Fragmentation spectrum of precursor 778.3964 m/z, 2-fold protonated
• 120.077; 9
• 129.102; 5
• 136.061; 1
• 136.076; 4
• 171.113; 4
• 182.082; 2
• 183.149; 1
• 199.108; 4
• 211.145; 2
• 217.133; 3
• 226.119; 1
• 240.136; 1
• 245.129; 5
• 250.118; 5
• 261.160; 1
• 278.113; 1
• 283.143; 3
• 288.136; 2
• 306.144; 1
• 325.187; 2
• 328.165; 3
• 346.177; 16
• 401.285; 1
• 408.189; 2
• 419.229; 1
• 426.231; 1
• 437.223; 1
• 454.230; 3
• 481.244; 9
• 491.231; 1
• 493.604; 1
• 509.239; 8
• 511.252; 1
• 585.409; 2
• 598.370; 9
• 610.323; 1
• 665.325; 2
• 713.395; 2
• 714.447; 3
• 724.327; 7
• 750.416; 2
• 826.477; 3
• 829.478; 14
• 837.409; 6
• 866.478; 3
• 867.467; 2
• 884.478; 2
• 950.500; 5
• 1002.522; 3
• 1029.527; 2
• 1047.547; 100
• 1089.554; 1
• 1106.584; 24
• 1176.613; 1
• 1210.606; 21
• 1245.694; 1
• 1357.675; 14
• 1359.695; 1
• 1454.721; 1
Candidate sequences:
  TPFYPLIGREAEY 99%
PTMs: none; Explained intensity: 64%; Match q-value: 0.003; Protein: Terminal uridylyltransferase 4 (TUT4, Q5TAX3); Position in protein: 1264-1276; Organism: Homo sapiens; Residues the ladder does not order: G8-E12
Peak identities: imm(Y) (136.076); a2 (171.113); y1 (182.082); int. PL-CO (183.149); b2 (199.108); int. PL (211.145); int. PF-CO (217.133); int. PF (245.129); b3-H2O (328.165); b3 (346.177); int. PFY (408.189); a4 (481.244); b4-H2O (491.231); b4 (509.239); y6 (724.327); y7 (837.409); y8 (950.500); y9-H2O (1029.527); y9 (1047.547); y10 (1210.606); y11 (1357.675); y12 (1454.721)

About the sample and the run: The origin of the sample is Homo sapiens. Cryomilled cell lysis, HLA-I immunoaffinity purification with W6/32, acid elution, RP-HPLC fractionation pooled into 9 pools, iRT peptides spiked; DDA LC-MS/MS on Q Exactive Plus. The peptides went into the measurement without being digested by a protease.